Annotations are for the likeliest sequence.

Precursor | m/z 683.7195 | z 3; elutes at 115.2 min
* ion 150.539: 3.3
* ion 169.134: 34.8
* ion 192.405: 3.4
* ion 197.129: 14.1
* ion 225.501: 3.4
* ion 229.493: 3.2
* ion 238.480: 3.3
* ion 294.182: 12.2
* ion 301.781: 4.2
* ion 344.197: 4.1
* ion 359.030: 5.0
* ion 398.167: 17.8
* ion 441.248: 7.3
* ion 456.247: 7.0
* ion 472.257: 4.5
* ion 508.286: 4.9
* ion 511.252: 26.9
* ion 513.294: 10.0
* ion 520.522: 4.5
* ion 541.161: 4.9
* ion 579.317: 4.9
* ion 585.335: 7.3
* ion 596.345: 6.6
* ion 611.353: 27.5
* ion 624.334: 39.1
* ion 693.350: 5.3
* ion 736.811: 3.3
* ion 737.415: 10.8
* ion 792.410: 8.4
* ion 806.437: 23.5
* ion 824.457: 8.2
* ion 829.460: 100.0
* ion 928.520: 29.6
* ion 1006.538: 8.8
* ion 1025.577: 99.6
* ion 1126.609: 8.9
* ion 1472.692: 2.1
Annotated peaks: 294.18: y2; 441.25: y3; 611.35: y5; 829.46: y7; 928.52: y8; 1025.58: y9; 513.29: y9++; 1126.61: y10; 511.25: b5; 624.33: b6; 737.42: b7; 824.46: b8; 456.25: y8-NH3++; 806.44: b8-H2O; 1006.54: b10-H2O; 169.13: int. PV-CO; 197.13: int. PV; 344.20: int. PVF; 398.17: int. PDGQ; 472.26: int. PVFAG; 585.34: int. PVFAGL
Suggested sequence: LPDGQLISVTPVFAGLFFK (prob. 99%)
PTMs: none
Molecular formula: C100H153N21O25
Calculated mass: 2048.1346 Da
Mass error: +1.0 ppm
Bond coverage: 11 of 18
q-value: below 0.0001
Residues whose order the peaks leave open: L1-Q5, F13-A14, G15-L16, F18-K19

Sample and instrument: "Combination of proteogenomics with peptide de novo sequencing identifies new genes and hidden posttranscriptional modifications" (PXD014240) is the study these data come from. organism=Sordaria macrospora. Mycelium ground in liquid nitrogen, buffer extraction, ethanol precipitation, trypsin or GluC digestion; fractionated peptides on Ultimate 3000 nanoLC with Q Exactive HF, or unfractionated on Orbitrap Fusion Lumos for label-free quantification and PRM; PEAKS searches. Sample conditions: strain: R19027 (wild type); genotype: wild type; genome: PRJNA391581; material: mycelium; time: 7 days; medium: BMM liquid medium; method: trypsin digestion, pH 8. For digestion, trypsin was used.